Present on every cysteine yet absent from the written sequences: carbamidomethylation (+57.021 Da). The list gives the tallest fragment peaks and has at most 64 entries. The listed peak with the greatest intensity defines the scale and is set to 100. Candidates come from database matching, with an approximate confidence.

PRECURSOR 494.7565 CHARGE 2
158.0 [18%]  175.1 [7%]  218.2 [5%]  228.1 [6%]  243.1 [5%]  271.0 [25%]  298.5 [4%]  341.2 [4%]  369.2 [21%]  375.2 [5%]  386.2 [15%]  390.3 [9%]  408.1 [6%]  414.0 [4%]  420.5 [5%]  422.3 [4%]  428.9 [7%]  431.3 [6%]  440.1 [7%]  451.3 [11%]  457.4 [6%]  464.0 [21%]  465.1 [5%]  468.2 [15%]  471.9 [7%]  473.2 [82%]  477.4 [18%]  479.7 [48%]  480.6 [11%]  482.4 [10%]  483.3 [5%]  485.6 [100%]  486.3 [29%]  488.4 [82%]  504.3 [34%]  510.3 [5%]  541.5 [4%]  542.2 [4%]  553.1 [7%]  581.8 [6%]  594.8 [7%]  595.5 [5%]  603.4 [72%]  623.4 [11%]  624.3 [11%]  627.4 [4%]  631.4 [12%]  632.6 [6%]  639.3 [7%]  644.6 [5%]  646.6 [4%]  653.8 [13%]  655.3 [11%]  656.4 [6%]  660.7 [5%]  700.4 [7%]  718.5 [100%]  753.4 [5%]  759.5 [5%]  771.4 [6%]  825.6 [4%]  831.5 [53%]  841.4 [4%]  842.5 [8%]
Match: [Carbamyl]-NLDVNTAAK
Confidence in the match: good
Mods: carbamylation on the N-terminus
Explained intensity: 47%
Backbone bonds with an ion: 7 of 8
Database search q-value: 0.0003
From protein: Vegetative catalase (katA, P26901)
Residues: 223-231
Organism: Bacillus subtilis
Neutral mass: 987.498 Da
Annotation:
ion	m/z
y2	218.2
y4	390.3
y5	504.3
y6	603.4
y7	718.5
y8	831.5
b1	158.0
b2	271.0
b3	386.2
b7	771.4
b8	842.5
b3-17	369.2
b4-17	468.2
b7-18	753.4
a2	243.1
prec-18^2+	485.6

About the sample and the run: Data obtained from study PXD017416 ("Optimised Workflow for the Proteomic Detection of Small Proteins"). Organism: Bacillus subtilis subsp. subtilis str. 168. Cleaved with trypsin. Peptides were fragmented with CID. Fragments were measured at unit resolution, so match them within 0.5 m/z.